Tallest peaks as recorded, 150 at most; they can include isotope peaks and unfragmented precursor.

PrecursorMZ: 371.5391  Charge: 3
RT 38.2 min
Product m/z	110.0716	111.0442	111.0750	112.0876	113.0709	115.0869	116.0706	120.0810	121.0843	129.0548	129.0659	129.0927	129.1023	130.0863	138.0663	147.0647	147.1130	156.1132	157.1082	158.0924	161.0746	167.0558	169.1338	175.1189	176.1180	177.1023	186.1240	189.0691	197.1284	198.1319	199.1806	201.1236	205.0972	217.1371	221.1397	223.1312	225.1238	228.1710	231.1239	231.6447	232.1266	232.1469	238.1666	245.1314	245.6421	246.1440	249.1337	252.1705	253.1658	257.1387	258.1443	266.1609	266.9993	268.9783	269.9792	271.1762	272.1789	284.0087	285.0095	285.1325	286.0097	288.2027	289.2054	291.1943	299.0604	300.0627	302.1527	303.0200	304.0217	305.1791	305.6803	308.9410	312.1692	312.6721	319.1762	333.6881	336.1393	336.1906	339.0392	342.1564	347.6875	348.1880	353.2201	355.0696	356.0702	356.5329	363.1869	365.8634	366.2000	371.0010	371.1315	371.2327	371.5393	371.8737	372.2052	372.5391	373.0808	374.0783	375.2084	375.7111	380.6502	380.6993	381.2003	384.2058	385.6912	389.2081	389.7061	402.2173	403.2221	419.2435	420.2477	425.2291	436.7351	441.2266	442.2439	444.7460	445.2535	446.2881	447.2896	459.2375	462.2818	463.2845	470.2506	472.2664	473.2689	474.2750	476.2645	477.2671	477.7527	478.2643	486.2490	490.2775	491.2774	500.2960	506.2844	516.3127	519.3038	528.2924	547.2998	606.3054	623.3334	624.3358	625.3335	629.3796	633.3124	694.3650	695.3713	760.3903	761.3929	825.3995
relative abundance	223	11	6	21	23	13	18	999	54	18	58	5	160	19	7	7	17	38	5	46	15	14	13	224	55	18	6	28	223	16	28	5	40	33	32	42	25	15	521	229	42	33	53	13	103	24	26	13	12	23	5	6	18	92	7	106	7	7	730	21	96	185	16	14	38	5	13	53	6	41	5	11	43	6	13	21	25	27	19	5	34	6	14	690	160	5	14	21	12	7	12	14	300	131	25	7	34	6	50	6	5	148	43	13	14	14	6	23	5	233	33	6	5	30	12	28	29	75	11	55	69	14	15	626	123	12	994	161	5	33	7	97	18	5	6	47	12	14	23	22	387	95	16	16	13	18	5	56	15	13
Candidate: [-17.0265]-QIKHFGMLR
Assignment confidence: firm
Mods: cyclisation to pyroglutamate on the N-terminus | Chemical formula: C51H81N15O11S | Theoretical neutral mass: 1111.5961 Da | Precursor mass error: -0.5 ppm | Bonds covered: 7 of 8 | Organism: Homo sapiens | Order not fixed by the main ion series: Q1-I2
What each peak is: 110.0716 [immonium H]; 111.0750 [immonium H iso1]; 112.0876 [immonium R-NH3]; 120.0810 [immonium F]; 121.0843 [immonium F iso1]; 157.1082 [y1-H2O]; 158.0924 [y1-NH3]; 161.0746 [internal-GM-CO]; 175.1189 [y1]; 177.1023 [internal-FG-CO]; 189.0691 [internal-GM]; 197.1284 [a2]; 198.1319 [a2 iso1]; 205.0972 [internal-FG]; 217.1371 [internal-ML-CO]; 225.1238 [b2]; 238.1666 [internal-KH-CO]; 245.1314 [internal-ML]; 245.6421 [b4++]; 246.1440 [b4++ iso1]; 257.1387 [internal-HF-CO]; 258.1443 [internal-HF-CO iso1]; 266.1609 [internal-KH]; 271.1762 [y2-NH3]; 272.1789 [y2-NH3 iso1]; 285.1325 [internal-HF]; 288.2027 [y2]; 289.2054 [y2 iso1]; 302.1527 [internal-GML]; 312.1692 [y5++]; 312.6721 [y5++ iso1]; 319.1762 [b5++]; 336.1393 [internal-FGM]; 336.1906 [b3-NH3]; 342.1564 [internal-HFG]; 347.6875 [b6++]; 348.1880 [b6++ iso1]; 353.2201 [b3]; 365.8634 [parent-NH3+++]; 366.2000 [parent-NH3+++ iso1]; 371.5393 [parent+++]; 371.8737 [parent+++ iso1]; 372.2052 [parent+++ iso2]; 372.5391 [parent+++ iso3]; 380.6993 [y6++]; 381.2003 [y6++ iso1]; 402.2173 [y3-NH3]; 403.2221 [y3-NH3 iso1]; 419.2435 [y3]; 420.2477 [y3 iso1]; 444.7460 [y7++]; 459.2375 [y4-NH3]; 462.2818 [a4]; 463.2845 [a4 iso1]; 470.2506 [internal-KHFG]; 472.2664 [b4-H2O]; 473.2689 [b4-H2O iso1]; 474.2750 [b4-H2O iso2]; 476.2645 [y4]; 477.2671 [y4 iso1]; 490.2775 [b4]; 491.2774 [b4 iso1]; 606.3054 [y5-NH3]; 623.3334 [y5]; 624.3358 [y5 iso1]; 625.3335 [y5 iso2]; 694.3650 [b6]; 695.3713 [b6 iso1]; 760.3903 [y6]; 761.3929 [y6 iso1]; 825.3995 [b7]

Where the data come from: The specimen is from Homo sapiens. The protein sample was treated with trypsin for digestion. Peptides were fragmented with HCD.